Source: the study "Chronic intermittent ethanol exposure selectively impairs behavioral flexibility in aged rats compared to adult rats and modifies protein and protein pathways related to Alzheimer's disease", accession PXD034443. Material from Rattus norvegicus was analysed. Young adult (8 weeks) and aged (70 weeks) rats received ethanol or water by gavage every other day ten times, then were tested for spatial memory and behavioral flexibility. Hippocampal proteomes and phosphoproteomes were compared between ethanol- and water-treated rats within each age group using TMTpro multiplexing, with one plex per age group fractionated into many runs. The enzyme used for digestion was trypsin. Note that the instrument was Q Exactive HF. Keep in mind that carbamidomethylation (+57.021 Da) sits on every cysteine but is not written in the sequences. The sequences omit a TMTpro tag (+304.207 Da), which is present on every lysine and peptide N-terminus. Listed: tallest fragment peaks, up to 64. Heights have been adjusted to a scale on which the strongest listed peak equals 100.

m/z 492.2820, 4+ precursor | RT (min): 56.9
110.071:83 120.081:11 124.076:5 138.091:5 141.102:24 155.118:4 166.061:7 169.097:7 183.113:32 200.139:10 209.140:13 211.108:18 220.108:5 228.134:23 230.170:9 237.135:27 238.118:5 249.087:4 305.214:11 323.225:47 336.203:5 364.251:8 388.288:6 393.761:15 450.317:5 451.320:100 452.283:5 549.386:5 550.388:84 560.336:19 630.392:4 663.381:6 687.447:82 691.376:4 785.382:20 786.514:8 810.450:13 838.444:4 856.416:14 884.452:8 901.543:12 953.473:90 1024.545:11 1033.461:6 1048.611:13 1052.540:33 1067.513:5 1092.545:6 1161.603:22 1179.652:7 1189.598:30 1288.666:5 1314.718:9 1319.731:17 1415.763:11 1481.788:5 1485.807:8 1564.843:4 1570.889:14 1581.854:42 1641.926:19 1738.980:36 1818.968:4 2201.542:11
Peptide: INPASMFDVHVK (confidence 0.99)
Modifications: only the fixed ones; Calculated monoisotopic mass: 1965.1003 Da; Mass error: -0.7 ppm; Bonds covered: 7 of 11; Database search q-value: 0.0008; Organism: Rattus norvegicus
Marked peaks:
110.071 83 H immonium
120.081 11 F immonium
124.076 5 none
138.091 5 none
141.102 24 none
155.118 4 none
166.061 7 none
169.097 7 none
183.113 32 none
200.139 10 none
209.140 13 none
211.108 18 none
220.108 5 none
228.134 23 none
230.170 9 none
237.135 27 none
238.118 5 none
249.087 4 none
305.214 11 tag ion
323.225 47 none
336.203 5 int(VHV)
364.251 8 none
388.288 6 none
393.761 15 y(4)++
450.317 5 none
451.320 100 y(1)
452.283 5 none
549.386 5 none
550.388 84 y(2)
560.336 19 none
630.392 4 none
663.381 6 none
687.447 82 y(3)
691.376 4 none
785.382 20 none
786.514 8 y(4)
810.450 13 none
838.444 4 none
856.416 14 none
884.452 8 none
901.543 12 y(5)
953.473 90 none
1024.545 11 none
1033.461 6 none
1048.611 13 y(6)
1052.540 33 none
1067.513 5 none
1092.545 6 none
1161.603 22 none
1179.652 7 y(7)
1189.598 30 none
1288.666 5 none
1314.718 9 none
1319.731 17 none
1415.763 11 none
1481.788 5 none
1485.807 8 none
1564.843 4 none
1570.889 14 none
1581.854 42 none
1641.926 19 none
1738.980 36 none
1818.968 4 none
2201.542 11 none